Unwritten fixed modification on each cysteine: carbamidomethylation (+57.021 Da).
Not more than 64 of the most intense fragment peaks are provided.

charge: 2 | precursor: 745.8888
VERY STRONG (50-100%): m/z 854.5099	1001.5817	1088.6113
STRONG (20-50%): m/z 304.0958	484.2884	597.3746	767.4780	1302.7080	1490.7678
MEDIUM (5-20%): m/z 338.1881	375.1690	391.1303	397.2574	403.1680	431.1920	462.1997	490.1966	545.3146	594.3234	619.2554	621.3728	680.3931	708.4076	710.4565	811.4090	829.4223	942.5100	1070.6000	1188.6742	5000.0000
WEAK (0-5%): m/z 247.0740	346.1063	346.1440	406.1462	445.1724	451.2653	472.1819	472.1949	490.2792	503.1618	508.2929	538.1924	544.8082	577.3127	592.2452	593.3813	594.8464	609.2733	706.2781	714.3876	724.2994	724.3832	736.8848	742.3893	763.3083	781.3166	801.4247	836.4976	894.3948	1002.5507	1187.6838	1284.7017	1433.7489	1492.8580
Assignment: GMDVSFSGILSHIK, probability 99%
PTMs: none; Elemental formula: C66H107N17O20S; Calculated monoisotopic mass: 1489.7599 Da; Error: +2.1 ppm; Cleavages seen: 11 of 13; Precursor neutral mass: 1489.763 Da
What each peak is: [(247.0740, "int MD"), (304.0958, "b3"), (346.1440, "int MDV"), (375.1690, "a4"), (397.2574, "y3"), (403.1680, "b4"), (451.2653, "int ILSH"), (462.1997, "a5"), (472.1819, "b5-H2O"), (484.2884, "y4"), (490.1966, "b5"), (544.8082, "y10++"), (597.3746, "y5"), (619.2554, "b6-H2O"), (706.2781, "b7-H2O"), (710.4565, "y6"), (724.2994, "b7"), (736.8848, "p-H2O++"), (763.3083, "b8-H2O"), (767.4780, "y7"), (781.3166, "b8"), (836.4976, "y8-H2O"), (854.5099, "y8"), (894.3948, "b9"), (1001.5817, "y9"), (1070.6000, "y10-H2O"), (1088.6113, "y10"), (1187.6838, "y11"), (1284.7017, "y12-H2O"), (1302.7080, "y12"), (1433.7489, "y13"), (1490.7678, "p")]

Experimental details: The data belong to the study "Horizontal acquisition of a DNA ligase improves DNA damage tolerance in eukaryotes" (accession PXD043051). Biological source: Adineta vaga. The enzyme used for digestion was trypsin. The instrument was timsTOF Pro.